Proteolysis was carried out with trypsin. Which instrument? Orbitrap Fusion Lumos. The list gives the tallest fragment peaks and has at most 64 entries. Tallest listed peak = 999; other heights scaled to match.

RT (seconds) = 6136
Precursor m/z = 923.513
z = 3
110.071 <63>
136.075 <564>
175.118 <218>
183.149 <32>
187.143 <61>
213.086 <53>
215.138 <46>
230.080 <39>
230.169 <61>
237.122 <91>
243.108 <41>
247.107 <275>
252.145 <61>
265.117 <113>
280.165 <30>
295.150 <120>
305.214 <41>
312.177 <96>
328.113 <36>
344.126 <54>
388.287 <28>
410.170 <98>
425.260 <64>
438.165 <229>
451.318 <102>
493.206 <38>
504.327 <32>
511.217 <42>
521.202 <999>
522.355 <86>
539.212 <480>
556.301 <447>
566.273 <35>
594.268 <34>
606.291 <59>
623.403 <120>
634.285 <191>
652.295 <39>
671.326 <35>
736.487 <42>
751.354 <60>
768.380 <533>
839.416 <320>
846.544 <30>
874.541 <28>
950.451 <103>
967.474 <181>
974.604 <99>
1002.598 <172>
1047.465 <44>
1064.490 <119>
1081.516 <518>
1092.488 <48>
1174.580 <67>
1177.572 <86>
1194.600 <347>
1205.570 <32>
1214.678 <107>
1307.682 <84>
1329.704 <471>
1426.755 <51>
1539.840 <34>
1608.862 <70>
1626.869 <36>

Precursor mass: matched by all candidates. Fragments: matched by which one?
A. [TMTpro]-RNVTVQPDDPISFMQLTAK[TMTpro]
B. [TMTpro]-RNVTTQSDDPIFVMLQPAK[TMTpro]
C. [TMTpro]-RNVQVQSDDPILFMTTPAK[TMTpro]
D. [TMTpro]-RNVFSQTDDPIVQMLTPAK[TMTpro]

A ([TMTpro]-RNVTVQPDDPISFMQLTAK[TMTpro]).

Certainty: secure, 99%
Fragment ions:
- tag ion, 305.214
- y1, 451.318
- y2, 522.355
- y3, 623.403
- y4, 736.487
- a5, 846.544
- b5, 874.541
- a6, 974.604
- b6, 1002.598
- b8, 1214.678
- b9, 1329.704
- b10, 1426.755
- b11, 1539.840
- b12-H2O, 1608.862
- b12, 1626.869